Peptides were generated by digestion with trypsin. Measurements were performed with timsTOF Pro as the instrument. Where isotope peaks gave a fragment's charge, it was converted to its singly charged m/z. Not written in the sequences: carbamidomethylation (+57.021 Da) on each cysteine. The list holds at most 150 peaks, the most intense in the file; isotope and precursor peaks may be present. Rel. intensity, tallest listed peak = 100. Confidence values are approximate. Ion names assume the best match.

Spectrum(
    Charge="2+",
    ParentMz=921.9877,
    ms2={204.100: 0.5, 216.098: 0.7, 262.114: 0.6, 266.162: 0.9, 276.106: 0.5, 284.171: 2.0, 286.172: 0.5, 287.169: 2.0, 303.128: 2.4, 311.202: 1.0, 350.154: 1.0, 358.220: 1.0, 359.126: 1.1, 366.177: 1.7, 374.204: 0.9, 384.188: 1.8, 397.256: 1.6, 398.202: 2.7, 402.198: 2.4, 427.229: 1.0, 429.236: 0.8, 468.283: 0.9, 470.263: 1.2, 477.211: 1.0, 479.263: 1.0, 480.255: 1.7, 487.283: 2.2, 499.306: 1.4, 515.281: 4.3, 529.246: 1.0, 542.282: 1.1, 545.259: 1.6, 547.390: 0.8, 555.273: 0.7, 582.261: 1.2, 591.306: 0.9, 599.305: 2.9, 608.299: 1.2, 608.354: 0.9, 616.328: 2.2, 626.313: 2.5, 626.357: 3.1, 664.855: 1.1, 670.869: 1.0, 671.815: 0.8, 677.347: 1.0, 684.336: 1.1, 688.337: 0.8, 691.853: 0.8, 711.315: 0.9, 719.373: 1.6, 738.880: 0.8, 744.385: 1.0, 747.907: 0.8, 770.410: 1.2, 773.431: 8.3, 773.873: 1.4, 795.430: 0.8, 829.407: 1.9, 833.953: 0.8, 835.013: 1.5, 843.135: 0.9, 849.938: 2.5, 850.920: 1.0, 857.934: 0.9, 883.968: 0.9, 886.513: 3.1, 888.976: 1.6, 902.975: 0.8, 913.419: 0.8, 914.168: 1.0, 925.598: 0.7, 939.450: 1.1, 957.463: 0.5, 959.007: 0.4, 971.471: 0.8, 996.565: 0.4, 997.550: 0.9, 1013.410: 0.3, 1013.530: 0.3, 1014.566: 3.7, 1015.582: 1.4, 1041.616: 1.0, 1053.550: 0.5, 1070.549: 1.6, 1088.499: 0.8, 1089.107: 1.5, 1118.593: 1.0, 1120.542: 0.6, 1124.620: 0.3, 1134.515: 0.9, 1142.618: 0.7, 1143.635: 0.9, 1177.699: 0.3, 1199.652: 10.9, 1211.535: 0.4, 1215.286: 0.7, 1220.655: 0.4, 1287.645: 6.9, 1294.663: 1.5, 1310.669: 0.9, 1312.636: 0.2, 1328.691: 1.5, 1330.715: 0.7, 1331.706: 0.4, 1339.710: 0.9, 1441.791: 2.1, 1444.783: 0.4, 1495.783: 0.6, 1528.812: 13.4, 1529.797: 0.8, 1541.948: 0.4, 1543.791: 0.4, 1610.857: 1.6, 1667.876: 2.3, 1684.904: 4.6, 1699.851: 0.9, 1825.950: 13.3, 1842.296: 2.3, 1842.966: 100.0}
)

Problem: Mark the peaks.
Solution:
mz,ion
284.17,y2
397.26,y3
626.36,y5
773.43,y6
886.51,y7
1014.57,y8
1142.62,y9
1199.65,y10
1328.69,y11
664.86,y11²⁺
1441.79,y12
1528.81,y13
1684.90,y15
216.10,b3
402.20,b5
515.28,b6
829.41,b9
957.46,b10
1070.55,b11
266.16,y2-H2O
608.35,y5-H2O
996.57,y8-H2O
997.55,y8-NH3
1124.62,y9-H2O
1310.67,y11-H2O
1610.86,y14-NH3
1667.88,y15-NH3
833.95,y15-H2O²⁺
384.19,b5-H2O
626.31,b7-H2O
939.45,b10-H2O
374.20,a5
1842.97,parent
427.23,int(GQQL)
429.24,int(VSLE)
480.26,int(QTIH)

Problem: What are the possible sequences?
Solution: SAGVSLEGQQLFQTIHK
Probability correct: 99%

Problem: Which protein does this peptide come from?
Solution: Protein LSM12 (Lsm12, Q9D0R8), residues 106 to 122.

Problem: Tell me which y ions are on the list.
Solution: y2, y3, y5, y6, y7, y8, y9, y10, y11, y12, y13 and y15.

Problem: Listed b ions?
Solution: b3, b5, b6, b9, b10 and b11.

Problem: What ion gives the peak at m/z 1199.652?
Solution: m/z 1199.652 is labelled y10, which refers to the last 10 residues (GQQLFQTIHK), charge 1+.